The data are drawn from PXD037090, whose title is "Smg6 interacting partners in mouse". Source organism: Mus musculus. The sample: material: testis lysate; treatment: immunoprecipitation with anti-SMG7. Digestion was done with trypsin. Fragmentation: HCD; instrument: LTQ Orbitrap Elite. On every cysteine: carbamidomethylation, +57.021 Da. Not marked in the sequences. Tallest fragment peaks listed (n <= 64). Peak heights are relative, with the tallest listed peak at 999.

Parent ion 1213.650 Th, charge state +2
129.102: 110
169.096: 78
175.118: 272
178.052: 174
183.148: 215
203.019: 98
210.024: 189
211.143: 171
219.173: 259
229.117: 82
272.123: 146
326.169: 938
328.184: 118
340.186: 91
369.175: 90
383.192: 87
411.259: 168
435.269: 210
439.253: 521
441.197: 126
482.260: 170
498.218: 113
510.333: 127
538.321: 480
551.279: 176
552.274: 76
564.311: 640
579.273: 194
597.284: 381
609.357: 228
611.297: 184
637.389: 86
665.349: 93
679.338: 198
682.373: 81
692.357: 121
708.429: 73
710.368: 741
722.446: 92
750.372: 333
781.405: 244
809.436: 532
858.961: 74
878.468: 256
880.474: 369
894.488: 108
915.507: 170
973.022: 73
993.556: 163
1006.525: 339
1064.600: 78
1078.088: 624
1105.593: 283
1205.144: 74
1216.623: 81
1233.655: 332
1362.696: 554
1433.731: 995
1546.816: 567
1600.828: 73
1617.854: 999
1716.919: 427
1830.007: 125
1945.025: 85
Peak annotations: 175.118 is y1 +R; 435.269 is y3 +FI; 564.311 is y4 +E; 679.338 is y5 +D; 750.372 is y6 +A; 878.468 is y7 +K; 1006.525 is y8 +Q; 1105.593 is y9 +V; 1233.655 is y10 +Q; 1362.696 is y11 +E; 1433.731 is y12 +A; 1546.816 is y13 +L; 1617.854 is y14 +A; 1716.919 is y15 +V; 858.961 is y15(2+); 1830.007 is y16 +L; 915.507 is y16(2+); 1945.025 is y17 +D; 973.022 is y17(2+); 1078.088 is y19(2+) +PL; 272.123 is b3 +VGD; 369.175 is b4 +P; 482.260 is b5 +L; 597.284 is b6 +D; 710.368 is b7 +L; 809.436 is b8 +V; 880.474 is b9 +A; 993.556 is b10 +L; 1064.600 is b11 +A; 1216.623 is y10-NH3; 1600.828 is y14-NH3; 579.273 is b6-H2O; 692.357 is b7-H2O; 129.102 is a2; 682.373 is a7; 183.148 is int PL-CO; 211.143 is int PL; 229.117 is int LD; 326.169 is int DPL; 328.184 is int DLV; 383.192 is int GDPL; 439.253 is int PLDL; 441.197 is int DPLD; 538.321 is int PLDLV; 609.357 is int PLDLVA
Leading candidate: VGDPLDLVALAEQVQKADEFIR
Confidence: firm
Modified residues: none
Calculated monoisotopic mass: 2425.2853 Da
Intensity explained: 85%
Backbone bonds with an ion: 18 of 21
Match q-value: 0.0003
From protein: Uncharacterized protein C1orf50 homolog (Q5EBG8)
Location: 50-71
Precursor neutral mass: 2425.285 Da